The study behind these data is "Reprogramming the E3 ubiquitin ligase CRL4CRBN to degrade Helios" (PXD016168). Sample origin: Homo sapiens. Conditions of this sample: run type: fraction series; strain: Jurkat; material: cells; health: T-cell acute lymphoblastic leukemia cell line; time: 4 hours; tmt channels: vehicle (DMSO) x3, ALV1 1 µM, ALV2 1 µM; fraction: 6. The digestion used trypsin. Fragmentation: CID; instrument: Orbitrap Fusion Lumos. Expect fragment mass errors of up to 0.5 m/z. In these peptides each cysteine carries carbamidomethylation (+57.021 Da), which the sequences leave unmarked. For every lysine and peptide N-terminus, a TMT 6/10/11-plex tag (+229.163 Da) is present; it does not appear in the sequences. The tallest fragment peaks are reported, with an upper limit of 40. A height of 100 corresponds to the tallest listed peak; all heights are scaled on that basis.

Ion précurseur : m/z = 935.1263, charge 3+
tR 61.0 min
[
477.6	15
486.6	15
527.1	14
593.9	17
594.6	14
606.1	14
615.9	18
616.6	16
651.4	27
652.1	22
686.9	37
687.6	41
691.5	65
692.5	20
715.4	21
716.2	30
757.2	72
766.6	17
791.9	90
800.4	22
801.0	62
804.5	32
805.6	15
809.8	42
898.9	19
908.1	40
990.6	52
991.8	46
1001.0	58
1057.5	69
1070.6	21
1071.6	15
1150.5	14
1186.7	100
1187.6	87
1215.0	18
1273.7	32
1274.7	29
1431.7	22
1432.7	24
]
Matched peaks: 486.6: b6 2+, 593.9: y9 2+, 615.9: b8 2+, 651.4: b9 2+, 686.9: b10 2+, 691.5: y4, 692.5: y4 13C, 715.4: b11 2+, 716.2: y12 2+, 800.4: b13-H2O 2+, 804.5: y5, 805.6: y5 13C, 809.8: b13 2+, 990.6: y7, 1070.6: b7, 1071.6: b7 13C, 1150.5: b20 2+, 1186.7: y9, 1187.6: y9 13C, 1215.0: b21 2+ or y21-NH3 2+, 1273.7: y10, 1274.7: y10 13C, 1431.7: y12, 1432.7: y12 13C
Possible identities:
1. EMEHNTVCAAGTSPVGEIGEEK (near certain)
Modified residues: only the fixed ones | Molecular formula: C111[13C]8H193N29[15N]2O42S2 | Calculated monoisotopic mass: 2802.3570 Da | Precursor mass error: +0.0 ppm | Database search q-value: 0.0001 | Protein: Protein SON (SON, P18583) | Location: 1544-1565 | Observed mass: 2802.357 Da